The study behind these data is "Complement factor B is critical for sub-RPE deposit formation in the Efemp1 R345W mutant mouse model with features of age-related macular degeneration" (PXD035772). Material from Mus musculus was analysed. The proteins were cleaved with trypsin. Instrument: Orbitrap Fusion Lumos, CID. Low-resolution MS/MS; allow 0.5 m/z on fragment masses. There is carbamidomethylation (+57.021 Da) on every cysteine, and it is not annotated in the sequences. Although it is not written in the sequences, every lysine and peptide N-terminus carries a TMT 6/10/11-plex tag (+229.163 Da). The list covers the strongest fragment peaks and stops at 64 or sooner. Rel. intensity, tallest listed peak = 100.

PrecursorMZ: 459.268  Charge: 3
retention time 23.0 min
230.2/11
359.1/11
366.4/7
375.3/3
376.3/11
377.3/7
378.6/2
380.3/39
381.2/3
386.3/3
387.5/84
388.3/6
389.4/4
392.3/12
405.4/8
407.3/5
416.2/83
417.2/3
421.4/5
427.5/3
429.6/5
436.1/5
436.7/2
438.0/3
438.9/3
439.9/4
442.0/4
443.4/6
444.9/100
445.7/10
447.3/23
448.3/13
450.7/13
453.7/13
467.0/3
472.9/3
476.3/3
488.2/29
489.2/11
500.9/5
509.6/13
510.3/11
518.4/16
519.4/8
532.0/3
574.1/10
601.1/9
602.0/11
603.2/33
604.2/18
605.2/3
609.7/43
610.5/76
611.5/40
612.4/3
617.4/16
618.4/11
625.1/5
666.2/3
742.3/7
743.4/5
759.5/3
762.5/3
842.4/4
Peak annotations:
  359.1 b1
  376.3 y1
  380.3 b4^2
  387.5 y5^2
  444.9 y6^2
  447.3 y2
  488.2 b2
  489.2 b2 M+1
  509.6 y7^2
  518.4 y3
  603.2 b3
  617.4 y4
Sequence: EEDRVAAK (near certain, 99%)
PTMs: only the fixed ones; Bonds covered: 7 of 7; Species: Mus musculus; Precursor neutral mass: 1374.782 Da